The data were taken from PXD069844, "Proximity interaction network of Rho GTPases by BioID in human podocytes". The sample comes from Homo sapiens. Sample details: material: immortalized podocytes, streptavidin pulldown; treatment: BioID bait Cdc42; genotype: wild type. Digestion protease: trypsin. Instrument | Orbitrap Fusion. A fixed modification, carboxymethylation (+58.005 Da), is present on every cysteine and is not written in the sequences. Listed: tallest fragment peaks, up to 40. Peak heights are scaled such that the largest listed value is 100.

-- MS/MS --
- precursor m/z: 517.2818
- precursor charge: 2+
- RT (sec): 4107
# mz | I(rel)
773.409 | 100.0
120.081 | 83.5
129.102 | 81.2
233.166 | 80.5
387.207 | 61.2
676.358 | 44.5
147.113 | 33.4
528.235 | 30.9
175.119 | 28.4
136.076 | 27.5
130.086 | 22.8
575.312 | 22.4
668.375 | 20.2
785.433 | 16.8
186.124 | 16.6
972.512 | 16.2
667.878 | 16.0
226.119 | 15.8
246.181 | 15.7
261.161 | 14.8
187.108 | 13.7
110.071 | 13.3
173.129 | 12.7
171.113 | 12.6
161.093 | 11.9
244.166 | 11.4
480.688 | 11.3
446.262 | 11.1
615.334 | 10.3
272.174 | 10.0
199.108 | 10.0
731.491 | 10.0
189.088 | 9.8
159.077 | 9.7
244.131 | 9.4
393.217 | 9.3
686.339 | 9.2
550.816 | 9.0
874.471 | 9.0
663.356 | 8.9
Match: FLPTEAEVK
Probability: 99%
PTMs: none
Theoretical neutral mass: 1032.5492 Da
Precursor error: -0.1 ppm
Cleavages seen: 6 of 8
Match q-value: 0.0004
Taxon: Homo sapiens
Observed mass: 1032.549 Da
Order not fixed by the main ion series: F1-L2, A6-E7
Labelled peaks:
120.08 → imm. F
129.10 → y1-H2O
130.09 → y1-NH3
147.11 → y1
171.11 → int PT-CO
199.11 → int PT
233.17 → a2
246.18 → y2
261.16 → b2
387.21 → y7++
446.26 → y4
528.24 → int PTEAE
575.31 → y5
676.36 → y6
773.41 → y7